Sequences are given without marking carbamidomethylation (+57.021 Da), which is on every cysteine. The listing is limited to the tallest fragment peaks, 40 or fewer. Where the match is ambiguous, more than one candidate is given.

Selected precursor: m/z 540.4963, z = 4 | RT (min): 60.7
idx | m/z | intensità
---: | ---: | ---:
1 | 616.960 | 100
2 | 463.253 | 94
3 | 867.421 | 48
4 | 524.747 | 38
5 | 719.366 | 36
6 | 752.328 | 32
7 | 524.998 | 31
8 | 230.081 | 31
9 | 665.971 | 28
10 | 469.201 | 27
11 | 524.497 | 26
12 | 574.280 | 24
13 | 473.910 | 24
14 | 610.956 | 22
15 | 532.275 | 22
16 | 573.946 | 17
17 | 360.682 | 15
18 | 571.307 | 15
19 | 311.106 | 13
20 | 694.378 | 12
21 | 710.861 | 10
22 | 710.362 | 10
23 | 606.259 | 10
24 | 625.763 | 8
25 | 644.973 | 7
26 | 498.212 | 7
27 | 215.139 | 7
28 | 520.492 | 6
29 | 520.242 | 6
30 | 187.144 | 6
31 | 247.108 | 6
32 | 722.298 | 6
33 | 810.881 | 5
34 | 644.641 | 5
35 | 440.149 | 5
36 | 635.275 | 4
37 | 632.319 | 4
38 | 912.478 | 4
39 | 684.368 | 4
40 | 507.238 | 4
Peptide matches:
1) YM[Oxidation]EVTLRPTDSQSHCYR (confidence 99%)
Mods: oxidation on M2
Elemental formula: C90H139N27O31S2
Theoretical neutral mass: 2157.9572 Da
Precursor mass error: -0.5 ppm
Share of listed intensity explained: 45%
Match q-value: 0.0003
Protein: Protocadherin gamma-C5 (Pcdhgc5, Q91XW9)
Neutral mass: 2157.956 Da
Fragment annotation: 247.108 b2-CH4SO, 311.106 b2, 440.149 b3, 469.201 y7 2+, 498.212 y3, 507.238 y12 3+, 524.497 prec-CH4SO 4+, 524.747 prec-CH4SO 4+ isotope, 524.998 prec-CH4SO 4+ 2nd isotope, 573.946 y14 3+, 574.280 y14 3+ isotope, 616.960 y15 3+, 625.763 y10 2+, 635.275 y4, 665.971 y16 3+, 722.298 y5, 810.881 y13 2+

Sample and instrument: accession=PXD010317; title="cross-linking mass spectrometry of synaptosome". This one is from Mus musculus. Conditions of this sample: run type: fraction series; strain: C57BL/6; material: hippocampus; extract: synaptosome fraction; treatment: DSSO cross-linking; fraction: SCX fraction 19. The protein sample was treated with trypsin for digestion. Which instrument and fragmentation? LTQ Orbitrap Elite and CID.